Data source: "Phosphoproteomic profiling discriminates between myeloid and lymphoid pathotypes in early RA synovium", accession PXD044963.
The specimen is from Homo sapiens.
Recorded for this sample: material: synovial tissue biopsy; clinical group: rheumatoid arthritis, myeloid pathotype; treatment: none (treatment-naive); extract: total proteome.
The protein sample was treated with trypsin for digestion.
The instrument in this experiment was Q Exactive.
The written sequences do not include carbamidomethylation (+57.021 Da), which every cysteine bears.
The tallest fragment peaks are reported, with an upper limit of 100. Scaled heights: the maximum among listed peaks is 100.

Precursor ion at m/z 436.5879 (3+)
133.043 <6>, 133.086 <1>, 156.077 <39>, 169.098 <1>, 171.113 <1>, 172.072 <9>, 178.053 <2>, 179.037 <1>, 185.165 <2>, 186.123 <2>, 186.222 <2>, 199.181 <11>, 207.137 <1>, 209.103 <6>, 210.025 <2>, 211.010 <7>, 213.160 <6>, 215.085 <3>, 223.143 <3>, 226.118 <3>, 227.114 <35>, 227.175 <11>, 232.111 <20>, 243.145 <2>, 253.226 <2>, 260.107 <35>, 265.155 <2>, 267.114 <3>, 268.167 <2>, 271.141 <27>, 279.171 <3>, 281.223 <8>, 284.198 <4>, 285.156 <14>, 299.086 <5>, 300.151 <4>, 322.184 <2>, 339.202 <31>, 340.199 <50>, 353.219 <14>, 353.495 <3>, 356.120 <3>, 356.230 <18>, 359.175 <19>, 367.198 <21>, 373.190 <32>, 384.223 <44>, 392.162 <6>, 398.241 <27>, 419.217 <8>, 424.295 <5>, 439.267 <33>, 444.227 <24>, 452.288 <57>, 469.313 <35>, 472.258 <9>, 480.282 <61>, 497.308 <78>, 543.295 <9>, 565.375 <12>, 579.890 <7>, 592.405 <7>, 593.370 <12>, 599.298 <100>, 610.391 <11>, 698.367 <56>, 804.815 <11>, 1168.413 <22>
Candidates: {"LLGNVLVCVLAH": "99%"}
PTMs: only the fixed ones; Theoretical neutral mass: 1306.7431 Da; Mass error: -1.0 ppm; Share of listed intensity explained: 74%; Cleavages seen: 10 of 11; From protein: Hemoglobin subunit beta (HBB, P68871); Organism: Homo sapiens; Precursor neutral mass: 1306.742 Da; Stretches of unproven order: none
Fragment matches: [(156.077, "y1"), (227.114, "y2"), (340.199, "y3"), (439.267, "y4"), (599.298, "y5"), (300.151, "y5++"), (698.367, "y6"), (227.175, "b2"), (284.198, "b3"), (398.241, "b4"), (497.308, "b5"), (610.391, "b6"), (209.103, "y2-H2O"), (480.282, "b5-NH3"), (593.370, "b6-NH3"), (199.181, "a2"), (469.313, "a5"), (171.113, "int. LG"), (172.072, "int. GN"), (185.165, "int. VL-CO"), (213.160, "int. VL"), (232.111, "int. VC-CO"), (260.107, "int. VC"), (271.141, "int. GNV"), (285.156, "int. LGN"), (359.175, "int. VCV"), (373.190, "int. LVC"), (384.223, "int. LGNV"), (444.227, "int. CVLA"), (472.258, "int. VLVC"), (133.043, "immonium C(cam)")]